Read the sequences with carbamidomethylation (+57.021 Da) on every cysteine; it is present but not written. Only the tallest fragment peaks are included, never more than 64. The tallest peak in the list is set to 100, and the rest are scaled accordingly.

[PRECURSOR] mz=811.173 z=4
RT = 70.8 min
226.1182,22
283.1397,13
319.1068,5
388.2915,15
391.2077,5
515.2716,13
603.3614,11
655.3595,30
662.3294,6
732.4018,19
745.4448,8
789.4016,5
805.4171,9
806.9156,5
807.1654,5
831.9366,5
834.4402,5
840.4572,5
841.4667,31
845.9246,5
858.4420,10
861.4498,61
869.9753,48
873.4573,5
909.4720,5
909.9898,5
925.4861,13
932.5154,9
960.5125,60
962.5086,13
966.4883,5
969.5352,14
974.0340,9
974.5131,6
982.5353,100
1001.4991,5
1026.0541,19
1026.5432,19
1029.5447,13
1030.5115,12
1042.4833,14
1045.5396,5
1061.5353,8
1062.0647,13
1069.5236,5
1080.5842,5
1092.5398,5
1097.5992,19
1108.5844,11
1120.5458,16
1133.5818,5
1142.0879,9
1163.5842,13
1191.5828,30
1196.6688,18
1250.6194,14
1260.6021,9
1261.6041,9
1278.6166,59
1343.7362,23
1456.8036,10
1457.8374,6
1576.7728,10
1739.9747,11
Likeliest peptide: AYRVLEEVCASPQGPGALFVQSHLEDLKK
Conf.: 0.99
Chemical formula: C144H229N39O44S
Calculated mass: 3240.6601 Da
Share of listed intensity explained: 74%
Organism: Homo sapiens
Measured neutral mass: 3240.663 Da
Stretches of unproven order: A1-R3, V4-L5, P12-Q13, P15-A17, S22-H23, L24-D26, L27-K29
Marked peaks:
226.1182 → internal PQ
283.1397 → internal PQG
319.1068 → internal CAS
388.2915 → y3
391.2077 → b3
603.3614 → b5
655.3595 → y18(3+)
732.4018 → b6
745.4448 → y6
806.9156 → prec-NH3(4+)
807.1654 → prec-NH3(4+) iso1
841.4667 → y15(2+)
861.4498 → b7
869.9753 → y16(2+)
925.4861 → y17-NH3(2+)
932.5154 → a8
960.5125 → b8
969.5352 → y8
974.0340 → y18-NH3(2+)
982.5353 → y18(2+)
1026.0541 → y19(2+)
1080.5842 → y9-NH3
1097.5992 → y9
1120.5458 → b9
1163.5842 → a10
1191.5828 → b10
1196.6688 → y10
1250.6194 → a11
1260.6021 → b11-H2O
1261.6041 → b11-NH3
1278.6166 → b11
1343.7362 → y11
1456.8036 → y12

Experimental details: The sample originates from Homo sapiens. Sample details: strain: U2OS; treatment: hydroxyurea; time: 24 h; extract: His10-SUMO-2 conjugate purification (denaturing). The proteins had been digested by trypsin. Fragmentation type: HCD.